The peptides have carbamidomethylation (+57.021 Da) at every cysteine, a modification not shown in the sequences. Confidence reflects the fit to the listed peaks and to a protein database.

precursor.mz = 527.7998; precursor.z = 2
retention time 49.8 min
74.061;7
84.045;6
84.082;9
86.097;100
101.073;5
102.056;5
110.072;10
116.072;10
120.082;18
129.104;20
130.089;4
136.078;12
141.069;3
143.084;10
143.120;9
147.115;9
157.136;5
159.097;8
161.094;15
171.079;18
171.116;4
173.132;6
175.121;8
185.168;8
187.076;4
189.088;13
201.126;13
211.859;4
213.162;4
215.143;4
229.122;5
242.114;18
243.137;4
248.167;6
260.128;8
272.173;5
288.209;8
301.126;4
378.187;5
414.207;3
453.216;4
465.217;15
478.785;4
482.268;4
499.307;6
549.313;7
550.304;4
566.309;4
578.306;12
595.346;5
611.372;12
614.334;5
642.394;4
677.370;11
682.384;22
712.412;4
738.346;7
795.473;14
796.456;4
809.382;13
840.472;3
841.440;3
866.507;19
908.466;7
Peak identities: 147.12: y1, 248.17: y2, 595.35: y5, 682.38: y6, 795.47: y7, 866.51: y8, 189.09: b2, 260.13: b3, 908.47: b9, 129.10: y1-H2O, 130.09: y1-NH3, 171.08: b2-H2O, 242.11: b3-H2O, 161.09: a2, 173.13: int LS-CO, 201.13: int LS, 215.14: int LT, 74.06: imm. T, 84.08: imm. K-NH3, 86.10: imm. L/I, 120.08: imm. F
Leading candidate: STALSSFLTK 0.99
Molecular formula: C47H79N11O16 | Monoisotopic mass: 1053.5706 Da | Precursor mass error: +13.7 ppm | Intensity explained: 55% | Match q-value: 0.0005 | Termini: one end was not made by the enzyme

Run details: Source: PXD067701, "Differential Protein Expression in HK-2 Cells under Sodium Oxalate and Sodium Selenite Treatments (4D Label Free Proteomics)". Source organism: Homo sapiens. Sample conditions: strain: HK-2; material: cells. Digestion of the proteins employed trypsin. How were the spectra acquired? On Q Exactive, using HCD.